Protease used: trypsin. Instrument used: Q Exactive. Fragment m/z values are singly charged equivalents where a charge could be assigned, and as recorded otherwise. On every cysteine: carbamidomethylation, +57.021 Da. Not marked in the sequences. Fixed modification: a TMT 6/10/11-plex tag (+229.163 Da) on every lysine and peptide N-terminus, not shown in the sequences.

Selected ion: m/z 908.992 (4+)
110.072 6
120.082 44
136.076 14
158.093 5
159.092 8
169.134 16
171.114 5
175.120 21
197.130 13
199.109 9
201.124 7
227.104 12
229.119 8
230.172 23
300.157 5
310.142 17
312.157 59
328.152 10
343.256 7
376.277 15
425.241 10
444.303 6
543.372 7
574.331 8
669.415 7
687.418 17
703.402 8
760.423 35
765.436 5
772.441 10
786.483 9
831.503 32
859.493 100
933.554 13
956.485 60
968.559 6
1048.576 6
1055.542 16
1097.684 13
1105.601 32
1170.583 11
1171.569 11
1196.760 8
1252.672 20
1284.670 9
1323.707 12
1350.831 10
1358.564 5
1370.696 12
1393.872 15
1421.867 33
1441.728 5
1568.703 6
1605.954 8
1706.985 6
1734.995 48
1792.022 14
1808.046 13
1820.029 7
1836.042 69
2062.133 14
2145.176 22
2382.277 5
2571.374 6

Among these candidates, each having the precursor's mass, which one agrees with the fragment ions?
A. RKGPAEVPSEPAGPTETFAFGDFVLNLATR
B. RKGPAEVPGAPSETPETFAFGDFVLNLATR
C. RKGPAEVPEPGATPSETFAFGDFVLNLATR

Option B. The counts of b and y ions that match are 14 for A, 18 for B and 13 for C.

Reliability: very strong, 99%
Peak identities: {"175.120": "y(1)", "574.331": "y(5)", "687.418": "y(6)", "786.483": "y(7)", "933.554": "y(8)", "1048.576": "y(9)", "1105.601": "y(10)", "1252.672": "y(11)", "1323.707": "y(12)", "1170.583": "y(22)++", "1097.684": "b(6)", "1196.760": "b(7)", "1350.831": "b(9)", "1421.867": "b(10)", "1605.954": "b(12)", "1734.995": "b(13)", "1836.042": "b(14)", "2062.133": "b(16)", "158.093": "y(1)-NH3", "859.493": "b(13)-NH3++", "2145.176": "b(17)-H2O", "1393.872": "a(10)", "1808.046": "a(14)", "169.134": "VP-CO internal", "171.114": "TP-CO internal", "197.130": "VP internal", "199.109": "TP internal", "201.124": "EV-CO internal", "227.104": "PE internal", "229.119": "EV internal", "300.157": "AEV internal", "310.142": "ETP-H2O internal", "328.152": "ETP internal", "120.082": "immonium F", "230.172": "intact tag"}